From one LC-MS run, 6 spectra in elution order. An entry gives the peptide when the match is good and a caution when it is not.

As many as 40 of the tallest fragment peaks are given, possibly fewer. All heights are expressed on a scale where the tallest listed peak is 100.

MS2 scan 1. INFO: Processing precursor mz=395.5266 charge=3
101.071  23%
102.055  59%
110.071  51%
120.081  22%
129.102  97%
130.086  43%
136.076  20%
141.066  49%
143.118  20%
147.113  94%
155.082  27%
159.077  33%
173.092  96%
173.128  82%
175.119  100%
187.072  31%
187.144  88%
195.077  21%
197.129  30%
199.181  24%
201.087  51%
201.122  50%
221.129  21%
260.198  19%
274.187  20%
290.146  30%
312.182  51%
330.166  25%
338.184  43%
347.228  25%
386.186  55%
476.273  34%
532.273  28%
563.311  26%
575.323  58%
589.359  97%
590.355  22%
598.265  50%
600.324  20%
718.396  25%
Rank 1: ADLSSINGDHR (confidence 0.90)
Error: -0.2 ppm; Explained intensity: 18%; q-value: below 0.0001
Peak assignments: 110.071 (immonium H), 159.077 (a2), 175.119 (y1), 187.072 (b2), 312.182 (y2), 598.265 (y5)

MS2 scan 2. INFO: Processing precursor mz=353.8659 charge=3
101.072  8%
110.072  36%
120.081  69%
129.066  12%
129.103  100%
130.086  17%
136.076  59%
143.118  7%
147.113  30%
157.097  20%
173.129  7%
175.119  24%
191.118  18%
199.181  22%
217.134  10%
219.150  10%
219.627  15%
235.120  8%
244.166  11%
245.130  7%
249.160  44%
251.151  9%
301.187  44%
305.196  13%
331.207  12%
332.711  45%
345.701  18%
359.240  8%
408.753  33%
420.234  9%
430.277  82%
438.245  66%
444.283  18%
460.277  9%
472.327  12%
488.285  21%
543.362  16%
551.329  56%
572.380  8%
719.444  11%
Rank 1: AGDPFKPSLK (confidence 0.99)
Error: -0.2 ppm; Explained intensity: 30%; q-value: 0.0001
Peak assignments: 101.072 (a2), 120.081 (immonium F), 129.066 (b2), 129.103 (y1-18), 130.086 (y1-17), 147.113 (y1), 408.753 (y7^2+), 444.283 (y4), 572.380 (y5), 719.444 (y6)

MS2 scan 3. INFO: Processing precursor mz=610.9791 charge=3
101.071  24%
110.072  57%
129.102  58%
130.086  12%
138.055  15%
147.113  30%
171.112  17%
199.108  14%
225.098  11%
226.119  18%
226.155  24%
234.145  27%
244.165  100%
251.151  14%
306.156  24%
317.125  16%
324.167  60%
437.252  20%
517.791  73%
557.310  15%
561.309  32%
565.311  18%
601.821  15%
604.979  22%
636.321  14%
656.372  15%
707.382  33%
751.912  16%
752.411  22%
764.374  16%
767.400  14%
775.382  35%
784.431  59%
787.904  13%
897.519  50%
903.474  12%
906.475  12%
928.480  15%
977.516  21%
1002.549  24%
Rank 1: QQTESDRDGISPSVLAK (confidence 0.60)
Peak assignments: 101.071 (a1), 129.102 (y1-18), 130.086 (y1-17), 147.113 (y1), 604.979 (precursor-18^3+), 787.904 (y15^2+)

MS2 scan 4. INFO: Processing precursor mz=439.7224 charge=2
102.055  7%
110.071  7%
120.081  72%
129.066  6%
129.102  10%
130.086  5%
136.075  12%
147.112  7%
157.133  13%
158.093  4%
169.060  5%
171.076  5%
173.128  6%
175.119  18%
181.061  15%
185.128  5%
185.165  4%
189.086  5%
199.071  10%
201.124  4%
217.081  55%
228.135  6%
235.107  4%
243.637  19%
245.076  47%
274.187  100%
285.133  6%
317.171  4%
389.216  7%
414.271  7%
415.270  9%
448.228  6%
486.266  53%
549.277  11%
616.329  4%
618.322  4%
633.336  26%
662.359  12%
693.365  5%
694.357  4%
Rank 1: TDLTSWR (confidence 0.95)
Error: +1.0 ppm; Explained intensity: 20%; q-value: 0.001
Peak assignments: 158.093 (y1-17), 175.119 (y1), 189.086 (a2), 199.071 (b2-18), 217.081 (b2), 448.228 (y3), 549.277 (y4), 662.359 (y5)

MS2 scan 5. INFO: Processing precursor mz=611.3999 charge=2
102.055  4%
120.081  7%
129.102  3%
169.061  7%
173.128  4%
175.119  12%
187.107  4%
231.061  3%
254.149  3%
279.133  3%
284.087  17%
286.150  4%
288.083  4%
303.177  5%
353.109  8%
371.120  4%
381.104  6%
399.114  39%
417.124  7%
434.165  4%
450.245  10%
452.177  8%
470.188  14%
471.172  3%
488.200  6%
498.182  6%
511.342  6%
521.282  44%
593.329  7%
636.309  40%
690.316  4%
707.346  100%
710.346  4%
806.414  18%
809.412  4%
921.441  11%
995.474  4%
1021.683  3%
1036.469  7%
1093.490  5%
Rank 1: TVPVKPLQLVK (confidence 0.60)
Peak assignments: 129.102 (y1-18), 173.128 (a2), 511.342 (y9^2+), 1021.683 (y9)

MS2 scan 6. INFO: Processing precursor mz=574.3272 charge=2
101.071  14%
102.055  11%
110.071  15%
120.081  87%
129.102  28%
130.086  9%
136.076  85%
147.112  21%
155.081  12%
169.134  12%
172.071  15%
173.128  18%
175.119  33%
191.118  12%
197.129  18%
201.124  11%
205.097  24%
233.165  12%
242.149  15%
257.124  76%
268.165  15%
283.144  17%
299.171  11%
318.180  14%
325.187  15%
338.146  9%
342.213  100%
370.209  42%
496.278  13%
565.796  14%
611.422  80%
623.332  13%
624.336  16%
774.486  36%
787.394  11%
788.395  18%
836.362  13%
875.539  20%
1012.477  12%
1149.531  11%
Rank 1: GNTTYPILIR (confidence 0.99)
Error: +0.1 ppm; Explained intensity: 27%; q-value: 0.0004
Peak assignments: 136.076 (immonium Y), 172.071 (b2), 175.119 (y1), 611.422 (y5), 774.486 (y6), 875.539 (y7)

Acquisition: The protein sample was treated with trypsin for digestion. Peptides were fragmented with HCD.